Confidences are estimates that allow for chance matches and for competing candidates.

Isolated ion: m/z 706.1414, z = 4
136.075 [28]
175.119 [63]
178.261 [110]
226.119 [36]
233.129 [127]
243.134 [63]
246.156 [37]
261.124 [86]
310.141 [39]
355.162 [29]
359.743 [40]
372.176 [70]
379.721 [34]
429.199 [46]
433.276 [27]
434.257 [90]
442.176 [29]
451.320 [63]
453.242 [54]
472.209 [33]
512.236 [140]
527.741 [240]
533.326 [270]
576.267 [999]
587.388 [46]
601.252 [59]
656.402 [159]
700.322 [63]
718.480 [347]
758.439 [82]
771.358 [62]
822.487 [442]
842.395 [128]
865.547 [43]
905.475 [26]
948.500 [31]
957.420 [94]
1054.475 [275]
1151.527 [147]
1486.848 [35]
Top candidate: [TMTpro]-EVPQM[Oxidation]C[Carbamidomethyl]IPGK[TMTpro]IEEVVLEAR
Posterior probability: 90%
Elemental formula: C111[13C]14H211N27[15N]4O37S2
Monoisotopic mass: 2820.5375 Da
Precursor mass error: -0.3 ppm
Intensity explained: 24%
Protein: Glycogen debranching enzyme (Agl, F8VPN4)
Residues: 762-780
Taxon: Mus musculus
Order not shown by the fragments: P3-Q4, C6-I7, P8-E17
Annotation: 175.119 -> y(1); 246.156 -> y(2); 372.176 -> int. IEE; 434.257 -> b(1); 533.326 -> b(2); 587.388 -> int. PGK[TMTpro]; 758.439 -> b(4); 822.487 -> y(12)++; 905.475 -> b(5)

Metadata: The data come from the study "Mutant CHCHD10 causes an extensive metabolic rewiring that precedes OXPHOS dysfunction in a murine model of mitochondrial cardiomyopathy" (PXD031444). organism=Mus musculus. Recorded for this sample: material: heart. Digestion protease: trypsin. Fragmentation: HCD; instrument: Orbitrap Fusion Lumos.